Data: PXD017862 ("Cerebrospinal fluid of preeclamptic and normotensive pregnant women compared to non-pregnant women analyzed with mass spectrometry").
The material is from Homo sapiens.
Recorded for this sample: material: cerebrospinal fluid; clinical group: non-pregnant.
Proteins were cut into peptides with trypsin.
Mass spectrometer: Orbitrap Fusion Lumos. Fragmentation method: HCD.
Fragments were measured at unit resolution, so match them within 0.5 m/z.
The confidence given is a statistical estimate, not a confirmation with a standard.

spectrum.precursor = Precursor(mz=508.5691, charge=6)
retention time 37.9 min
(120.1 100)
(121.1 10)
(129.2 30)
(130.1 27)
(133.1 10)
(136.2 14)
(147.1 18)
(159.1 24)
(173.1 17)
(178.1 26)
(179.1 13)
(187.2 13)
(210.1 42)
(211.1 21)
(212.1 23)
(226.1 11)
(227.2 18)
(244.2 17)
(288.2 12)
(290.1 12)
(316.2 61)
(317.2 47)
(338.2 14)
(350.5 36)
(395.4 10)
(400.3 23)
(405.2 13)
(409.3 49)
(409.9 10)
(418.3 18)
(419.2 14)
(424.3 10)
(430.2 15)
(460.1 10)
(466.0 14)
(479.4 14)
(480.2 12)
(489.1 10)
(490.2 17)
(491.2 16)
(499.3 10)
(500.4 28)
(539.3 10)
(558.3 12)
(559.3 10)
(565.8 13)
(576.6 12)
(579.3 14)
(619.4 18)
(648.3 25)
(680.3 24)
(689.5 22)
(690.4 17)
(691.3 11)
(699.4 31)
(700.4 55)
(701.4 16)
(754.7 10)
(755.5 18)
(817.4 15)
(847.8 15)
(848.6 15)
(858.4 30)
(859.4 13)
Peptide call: SRWQEGNVFSC(cam)SVMHEALHNHYTQK at M+1 (confidence 40%); SRWQEGNVFSC(cam)SVMHEALHN(deam)HYTQK (confidence 15%); SRWQEGN(deam)VFSC(cam)SVMHEALHNHYTQK (confidence 10%); SRWQ(deam)EGNVFSC(cam)SVMHEALHNHYTQK (confidence 10%)
Measured neutral mass: 3045.371 Da (M+1 peak)
Labelled peaks for the leading candidate: [(147.1, "y1"), (539.3, "y4"), (689.5, "y11^2"), (244.2, "b2"), (430.2, "b3"), (558.3, "b4"), (858.4, "b7"), (479.4, "b8^2"), (226.1, "b2-H2O"), (120.1, "imm F"), (136.2, "imm Y"), (159.1, "imm W"), (859.4, "b7 13C")]